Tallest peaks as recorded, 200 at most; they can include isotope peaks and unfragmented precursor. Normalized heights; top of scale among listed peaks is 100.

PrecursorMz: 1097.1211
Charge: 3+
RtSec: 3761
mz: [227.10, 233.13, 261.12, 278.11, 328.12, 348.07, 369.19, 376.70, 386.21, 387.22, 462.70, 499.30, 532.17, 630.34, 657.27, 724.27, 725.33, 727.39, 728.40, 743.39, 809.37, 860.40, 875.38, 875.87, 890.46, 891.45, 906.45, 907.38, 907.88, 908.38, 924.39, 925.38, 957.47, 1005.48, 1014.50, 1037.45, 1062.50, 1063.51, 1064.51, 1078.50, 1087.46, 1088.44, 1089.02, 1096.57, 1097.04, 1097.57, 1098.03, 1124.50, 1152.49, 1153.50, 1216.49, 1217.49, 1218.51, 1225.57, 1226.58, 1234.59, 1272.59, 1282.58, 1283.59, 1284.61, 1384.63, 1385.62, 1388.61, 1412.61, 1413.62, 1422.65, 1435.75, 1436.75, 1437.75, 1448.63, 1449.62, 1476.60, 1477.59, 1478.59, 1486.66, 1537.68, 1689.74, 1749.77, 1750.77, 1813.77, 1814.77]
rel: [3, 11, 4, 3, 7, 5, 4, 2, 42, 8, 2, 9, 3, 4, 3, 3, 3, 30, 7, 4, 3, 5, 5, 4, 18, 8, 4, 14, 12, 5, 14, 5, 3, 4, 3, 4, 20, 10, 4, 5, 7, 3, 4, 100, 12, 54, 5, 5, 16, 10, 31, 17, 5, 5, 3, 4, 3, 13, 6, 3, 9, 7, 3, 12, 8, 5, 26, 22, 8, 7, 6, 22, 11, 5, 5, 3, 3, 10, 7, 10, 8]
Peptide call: YNM(+15.99)RVEDYEPYPDDGM(+15.99)GYGDYPMLPNR, 99%
PTMs: oxidation on M3 and oxidation on M16; Formula: C143H201N35O49S3; Theoretical neutral mass: 3288.3475 Da; Precursor error: -1.8 ppm; Backbone bonds with an ion: 17 of 26; Observed mass: 3288.341 Da; Order taken from the database: Y1-N2, M3-E6, P12-D14, G15-M16, P25-R27
Assignments:
386.21: y3
1216.49: b9
727.39: y6
1476.60: b11
1062.50: y9
890.46: y7
1217.49: b9 isotope
924.39: b7
907.38: y16++
1282.58: y11
1412.61: y12-NH3
907.88: y16++ isotope
233.13: PY-CO internal
1813.77: y16
1063.51: y9 isotope
499.30: y4
1814.77: y16 isotope
1413.62: y12-NH3 isotope
891.45: y7 isotope
387.22: y3 isotope
1087.46: b8
328.12: PDD internal
728.40: y6 isotope
875.38: y16-CH4SO++
908.38: y16++ 2nd isotope
1422.65: y13-CH4SO
1225.57: y10
1486.66: y13
261.12: PY internal
369.19: y3-NH3
1064.51: y9 2nd isotope
1037.45: y18++
1005.48: y8
630.34: y5
227.10: EP internal
532.17: PDDGM(+15.99) internal
809.37: b6
1537.68: y14-CH4SO
657.27: b10++
278.11: b2
462.70: b7++

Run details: In terms of species, the sample is from Rattus norvegicus. The sample: material: cardiac mitochondria; treatment: ex vivo ischemia-reperfusion; medium: hyperglycemic Krebs-Henseleit buffer. Digested with trypsin. MS/MS acquired on Q Exactive HF.